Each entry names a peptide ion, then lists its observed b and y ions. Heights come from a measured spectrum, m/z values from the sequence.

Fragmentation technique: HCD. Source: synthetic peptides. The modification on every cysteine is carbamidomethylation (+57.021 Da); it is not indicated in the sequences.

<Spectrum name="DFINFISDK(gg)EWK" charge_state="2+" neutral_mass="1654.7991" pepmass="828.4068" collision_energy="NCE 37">
<productMz>147.113 263.103 333.192 376.187 462.235 490.230 637.298 704.373 819.400 906.432 1019.516 1166.584 1280.627</productMz>
<intensity>1200 10000 3000 2000 1500 1400 1899 3201 2100 8398 4800 2700 2500</intensity>
<label>"y1" "b2" "y2" "b3" "y3" "b4" "b5" "y4" "y5" "y6" "y7" "y8" "y9"</label>
</Spectrum>

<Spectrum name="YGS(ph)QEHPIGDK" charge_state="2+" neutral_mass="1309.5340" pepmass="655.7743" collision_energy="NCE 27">
<productMz>147.113 221.092 262.140 319.161 388.090 432.245 462.233 529.298 545.732 574.243 666.357 782.250 795.400 923.458 992.387 1164.436</productMz>
<intensity>1500 1000 700 3601 1100 600 1600 10000 1600 500 3899 3101 1600 1899 1100 1200</intensity>
<label>"y1" "b2" "y2" "y3" "b3" "y4" "y8++" "y5" "y9++" "y10++" "y6" "b6" "y7" "y8" "b8" "b10"</label>
</Spectrum>

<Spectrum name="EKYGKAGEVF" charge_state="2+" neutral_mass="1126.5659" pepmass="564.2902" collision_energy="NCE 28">
<productMz>166.086 258.145 265.155 421.208 432.217 478.230 481.751 499.769 522.256 650.351 677.362 707.372 734.383 863.426 870.436 962.494</productMz>
<intensity>5557 1235 3579 2222 370 123 2222 2964 370 617 494 4197 247 1357 10000 1235</intensity>
<label>"y1" "b2" "y2" "b3" "b8++" "b4" "b9++" "y9++" "y5" "y6" "b6" "y7" "b7" "b8" "y8" "b9"</label>
</Spectrum>

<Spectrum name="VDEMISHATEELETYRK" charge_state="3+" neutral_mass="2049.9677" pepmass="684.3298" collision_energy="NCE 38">
<productMz>147.113 215.103 303.214 344.145 466.277 475.186 567.325 688.844 696.367 732.360 788.902 809.452 854.422 883.398 938.494 1067.537 1168.584 1239.622 1376.680 1463.713</productMz>
<intensity>3301 10000 1500 5000 1000 500 4800 3000 5400 2300 900 3701 900 700 3101 2200 6499 7900 1899 1801</intensity>
<label>"y1" "b2" "y2" "b3" "y3" "b4" "y4" "y11++" "y5" "y12++" "y13++" "y6" "y14++" "b8" "y7" "y8" "y9" "y10" "y11" "y12"</label>
</Spectrum>

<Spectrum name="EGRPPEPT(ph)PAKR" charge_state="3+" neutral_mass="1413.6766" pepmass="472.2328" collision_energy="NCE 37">
<productMz>175.119 220.616 236.156 269.143 303.214 333.664 343.172 374.251 375.189 382.190 440.225 471.304 537.278 666.321 749.371</productMz>
<intensity>3401 300 3301 200 1000 200 3601 3201 800 100 1600 9702 1300 10000 200</intensity>
<label>"y1" "b4++" "y4++" "b5++" "y2" "b6++" "b3" "y3" "y6++" "b7++" "b4" "y4" "b5" "b6" "y6"</label>
</Spectrum>

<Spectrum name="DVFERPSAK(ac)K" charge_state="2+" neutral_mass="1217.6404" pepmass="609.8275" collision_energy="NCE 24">
<productMz>147.113 215.103 317.218 362.171 364.724 388.255 429.246 475.287 491.214 502.780 536.775 552.314 572.340 647.315 728.441 831.400 857.484 902.437 1004.552 1072.542</productMz>
<intensity>4500 2800 2400 1100 700 500 300 200 600 8701 2700 10000 3301 3501 2200 600 1899 2700 4099 6899</intensity>
<label>"y1" "b2" "y2" "b3" "y6++" "y3" "y7++" "y4" "b4" "y8++" "b9++" "y9++" "y5" "b5" "y6" "b7" "y7" "b8" "y8" "b9"</label>
</Spectrum>

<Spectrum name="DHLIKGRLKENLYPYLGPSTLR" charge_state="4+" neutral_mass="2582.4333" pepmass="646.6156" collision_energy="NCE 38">
<productMz>175.119 240.134 253.093 287.171 288.203 315.682 366.177 372.224 389.251 467.285 473.281 476.283 479.261 502.282 527.635 559.986 573.336 595.854 607.356 614.340 630.357 652.875 703.393 709.417 743.441 790.949 820.479 839.475 906.504 921.007 1003.557 1417.827</productMz>
<intensity>2000 100 7798 1700 300 300 5601 300 600 200 200 2500 800 400 200 100 4099 200 100 300 10000 500 200 800 4800 1100 300 600 1400 200 3301 100</intensity>
<label>"y1" "b4++" "b2" "y5++" "y2" "y6++" "b3" "y7++" "y3" "b8++" "b12+++" "y4" "b4" "y9++" "b13+++" "b14+++" "y5" "b10++" "b5" "b15+++" "y6" "b11++" "b18+++" "b12++" "y7" "b13++" "b7" "b14++" "y8" "b15++" "y9" "b12"</label>
</Spectrum>

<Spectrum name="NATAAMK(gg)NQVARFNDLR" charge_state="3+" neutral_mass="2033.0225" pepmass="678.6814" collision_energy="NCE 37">
<productMz>175.119 186.087 287.135 288.203 358.172 495.778 517.273 559.807 616.828 664.341 737.897 803.418 838.936 874.455 924.979</productMz>
<intensity>1600 1600 400 10000 200 200 100 200 700 400 1100 1600 2100 2300 1500</intensity>
<label>"y1" "b2" "b3" "y2" "b4" "y8++" "y4" "y9++" "y10++" "y5" "y11++" "y12++" "y13++" "y14++" "y15++"</label>
</Spectrum>

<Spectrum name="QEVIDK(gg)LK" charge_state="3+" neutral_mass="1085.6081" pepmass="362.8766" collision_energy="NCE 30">
<productMz>147.113 251.671 258.108 260.197 309.184 357.177 365.727 470.261 502.335 585.288 617.362 730.446</productMz>
<intensity>9800 300 3501 10000 300 3701 300 600 4700 700 9800 2600</intensity>
<label>"y1" "y3++" "b2" "y2" "y4++" "b3" "y5++" "b4" "y3" "b5" "y4" "y5"</label>
</Spectrum>

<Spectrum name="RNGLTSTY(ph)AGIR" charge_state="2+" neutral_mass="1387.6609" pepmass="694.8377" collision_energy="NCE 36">
<productMz>175.119 271.151 288.203 345.224 416.262 441.257 542.305 629.337 659.291 730.384 760.339 847.371 948.419 973.414 1044.451 1101.472 1118.524 1214.557 1232.567</productMz>
<intensity>10000 1801 1600 1100 500 1500 1100 1000 900 900 900 2500 3000 1000 900 3501 2000 1700 1899</intensity>
<label>"y1" "b2" "y2" "y3" "y4" "b4" "b5" "b6" "y5" "b7" "y6" "y7" "y8" "b8" "b9" "b10" "y10" "b11" "y11"</label>
</Spectrum>

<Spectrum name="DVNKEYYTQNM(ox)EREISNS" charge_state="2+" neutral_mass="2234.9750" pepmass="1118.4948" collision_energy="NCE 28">
<productMz>215.103 329.146 457.241 586.283 705.353 749.346 834.395 908.894 912.410 954.426 965.436 981.431 1008.952 1011.447 1013.457 1060.981 1065.974 1095.474 1141.516 1223.532 1324.580 1487.643</productMz>
<intensity>2222 3333 4443 10000 3333 7778 2222 2222 3333 3333 6665 1111 2222 4443 1111 3333 4443 3333 1111 2222 3333 1111</intensity>
<label>"b2" "b3" "b4" "b5" "y6" "b6" "y7" "b14++" "b7" "y15++" "b15++" "y8" "b16++" "y16++" "b8" "y17++" "b17++" "y9" "b9" "y10" "y11" "y12"</label>
</Spectrum>